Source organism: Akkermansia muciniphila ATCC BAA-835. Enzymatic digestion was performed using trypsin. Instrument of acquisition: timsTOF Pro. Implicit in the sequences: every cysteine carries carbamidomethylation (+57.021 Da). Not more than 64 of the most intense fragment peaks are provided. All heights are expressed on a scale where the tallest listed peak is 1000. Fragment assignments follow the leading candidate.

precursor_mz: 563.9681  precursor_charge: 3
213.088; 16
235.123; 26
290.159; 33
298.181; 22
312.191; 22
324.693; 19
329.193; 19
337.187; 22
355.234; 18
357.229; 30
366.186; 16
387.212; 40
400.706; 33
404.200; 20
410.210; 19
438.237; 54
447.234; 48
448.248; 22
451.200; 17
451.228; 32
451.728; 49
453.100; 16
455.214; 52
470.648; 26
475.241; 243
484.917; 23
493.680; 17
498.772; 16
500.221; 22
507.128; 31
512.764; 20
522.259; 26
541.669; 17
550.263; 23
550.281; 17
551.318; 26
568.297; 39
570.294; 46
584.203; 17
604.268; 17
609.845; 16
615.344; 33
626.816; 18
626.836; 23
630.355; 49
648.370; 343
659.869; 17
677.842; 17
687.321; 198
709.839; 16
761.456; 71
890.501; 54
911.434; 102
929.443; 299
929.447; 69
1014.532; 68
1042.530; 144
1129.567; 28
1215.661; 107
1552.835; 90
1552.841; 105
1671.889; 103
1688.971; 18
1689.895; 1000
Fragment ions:
- y(2), 337.187
- y(3), 438.237
- y(4), 551.318
- y(5), 648.370
- y(6), 761.456
- y(7), 890.501
- y(10), 1215.661
- y(13), 1552.835
- b(4), 475.241
- b(6), 687.321
- b(7)(2+), 400.706
- b(8), 929.447
- b(9), 1042.530
- b(10)(2+), 570.294
- b(11)(2+), 626.836
- y(5)-H2O, 630.355
- b(8)-H2O, 911.434
- b(9)-H2O(2+), 512.764
- a(9), 1014.532
- parent, 1689.895
- internal PD, 213.088
- internal PIT, 312.191
- internal PDIE, 455.214
- internal PDIEI, 568.297
Ranked matches:
- HSLHPDIEIPITW(kyn)K 90%
PTMs: oxidation to kynurenine on W13 | Theoretical neutral mass: 1688.8886 Da | Precursor error: -3.6 ppm | Intensity explained: 68% | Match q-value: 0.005 | Organism: Akkermansia muciniphila | Precursor neutral mass: 1688.882 Da